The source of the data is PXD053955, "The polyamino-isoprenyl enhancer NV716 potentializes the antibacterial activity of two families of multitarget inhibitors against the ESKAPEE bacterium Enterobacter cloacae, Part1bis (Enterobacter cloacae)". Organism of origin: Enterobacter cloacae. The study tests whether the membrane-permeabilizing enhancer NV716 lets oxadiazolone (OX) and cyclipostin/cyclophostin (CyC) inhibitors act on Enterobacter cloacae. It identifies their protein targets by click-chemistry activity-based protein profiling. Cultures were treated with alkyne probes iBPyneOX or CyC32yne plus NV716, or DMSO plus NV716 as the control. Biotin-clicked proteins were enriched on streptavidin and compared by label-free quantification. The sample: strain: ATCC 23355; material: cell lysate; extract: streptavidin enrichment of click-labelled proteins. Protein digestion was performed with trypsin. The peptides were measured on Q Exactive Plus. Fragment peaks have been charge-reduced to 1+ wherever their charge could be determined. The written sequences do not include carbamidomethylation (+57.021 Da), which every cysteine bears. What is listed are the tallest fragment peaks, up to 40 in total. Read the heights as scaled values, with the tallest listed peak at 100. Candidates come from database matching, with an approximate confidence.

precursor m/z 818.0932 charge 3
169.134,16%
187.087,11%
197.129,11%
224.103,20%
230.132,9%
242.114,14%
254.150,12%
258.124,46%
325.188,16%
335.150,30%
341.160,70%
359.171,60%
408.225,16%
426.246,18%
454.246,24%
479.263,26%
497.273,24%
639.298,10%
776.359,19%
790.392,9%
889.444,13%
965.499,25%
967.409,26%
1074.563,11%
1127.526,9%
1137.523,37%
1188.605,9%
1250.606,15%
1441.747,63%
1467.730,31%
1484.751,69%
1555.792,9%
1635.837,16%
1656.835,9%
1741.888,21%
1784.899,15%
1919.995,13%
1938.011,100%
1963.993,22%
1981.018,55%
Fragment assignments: internal PV-CO at 169.13; internal PV at 197.13; a2 at 230.13; internal PVG at 254.15; b2 at 258.12; internal PVGA at 325.19; b3-H2O at 341.16; b3 at 359.17; b4-H2O at 454.25; internal PVGATA at 497.27; y5 at 639.30; y6 at 776.36; y7 at 889.44; y10 at 1188.61; y13-NH3 at 1467.73; y13 at 1484.75; y14 at 1555.79; y15 at 1656.84; y17 at 1784.90; y19-NH3 at 1963.99; y19 at 1981.02
Proposed sequence: AWTIPVGATAPQAAGK(carb)IHTDFEK
Conf.: moderate, 80%
Other possibilities: none in contention